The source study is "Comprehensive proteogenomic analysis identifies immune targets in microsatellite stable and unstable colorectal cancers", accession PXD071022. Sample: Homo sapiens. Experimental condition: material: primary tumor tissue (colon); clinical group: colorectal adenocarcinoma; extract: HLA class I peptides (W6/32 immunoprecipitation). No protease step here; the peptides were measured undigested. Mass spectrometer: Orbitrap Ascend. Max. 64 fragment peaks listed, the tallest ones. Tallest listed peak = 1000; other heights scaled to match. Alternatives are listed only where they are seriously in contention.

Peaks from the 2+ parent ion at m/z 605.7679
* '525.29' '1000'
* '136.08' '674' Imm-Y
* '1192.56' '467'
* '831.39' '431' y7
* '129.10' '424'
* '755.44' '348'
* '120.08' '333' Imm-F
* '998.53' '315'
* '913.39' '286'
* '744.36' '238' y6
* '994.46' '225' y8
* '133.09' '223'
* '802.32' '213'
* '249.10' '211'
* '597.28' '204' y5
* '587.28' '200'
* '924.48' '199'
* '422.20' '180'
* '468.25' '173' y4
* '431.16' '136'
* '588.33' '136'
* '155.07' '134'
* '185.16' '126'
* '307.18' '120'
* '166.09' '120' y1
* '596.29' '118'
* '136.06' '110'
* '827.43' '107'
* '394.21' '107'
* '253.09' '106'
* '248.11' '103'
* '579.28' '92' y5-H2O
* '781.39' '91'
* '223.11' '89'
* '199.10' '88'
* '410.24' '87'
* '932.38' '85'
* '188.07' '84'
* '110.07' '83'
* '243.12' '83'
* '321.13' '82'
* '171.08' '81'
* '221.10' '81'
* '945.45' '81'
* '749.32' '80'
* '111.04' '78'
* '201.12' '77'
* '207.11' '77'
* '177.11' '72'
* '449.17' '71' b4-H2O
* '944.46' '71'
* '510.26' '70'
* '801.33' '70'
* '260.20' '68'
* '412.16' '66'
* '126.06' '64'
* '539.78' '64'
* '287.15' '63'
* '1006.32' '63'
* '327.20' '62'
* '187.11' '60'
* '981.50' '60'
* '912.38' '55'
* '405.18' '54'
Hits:
  ESYSFESSKF (secure, 99%)
PTMs: none; Molecular formula: C55H75N11O20; Error: +1.9 ppm; Explained intensity: 25%; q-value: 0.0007; From protein: Exonuclease 1 (EXO1, Q9UQ84); Protein's organism: Homo sapiens; Measured neutral mass: 1209.521 Da; Residues whose order the peaks leave open: E1-S2, S7-K9